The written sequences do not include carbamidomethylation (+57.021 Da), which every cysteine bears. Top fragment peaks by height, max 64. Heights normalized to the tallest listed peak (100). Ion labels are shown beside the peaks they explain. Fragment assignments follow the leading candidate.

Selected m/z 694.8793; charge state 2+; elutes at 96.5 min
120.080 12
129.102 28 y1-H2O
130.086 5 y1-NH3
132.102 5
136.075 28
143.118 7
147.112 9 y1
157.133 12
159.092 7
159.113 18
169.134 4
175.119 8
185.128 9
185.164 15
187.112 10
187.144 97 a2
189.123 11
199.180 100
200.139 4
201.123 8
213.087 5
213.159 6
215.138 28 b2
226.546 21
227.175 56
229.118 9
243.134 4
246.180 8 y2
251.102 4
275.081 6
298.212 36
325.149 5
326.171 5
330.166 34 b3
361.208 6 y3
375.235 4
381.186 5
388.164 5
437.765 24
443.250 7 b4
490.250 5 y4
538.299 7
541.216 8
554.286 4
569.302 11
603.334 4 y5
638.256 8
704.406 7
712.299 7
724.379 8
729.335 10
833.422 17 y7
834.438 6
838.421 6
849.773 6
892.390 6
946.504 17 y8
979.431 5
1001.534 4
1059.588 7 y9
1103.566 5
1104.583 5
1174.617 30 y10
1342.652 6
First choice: TIDLLETLEDVK
Confidence: confident, 99%
Elemental formula: C61H105N13O23; Bond coverage: 9 of 11; Species: Fervidobacterium pennivorans; Precursor neutral mass: 1387.744 Da

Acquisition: Species: Fervidobacterium pennivorans DSM 9078. Recorded for this sample: strain: DSM 9078; genome: CP003260. Proteins were proteolysed with trypsin. Source instrument: Orbitrap Exploris 480.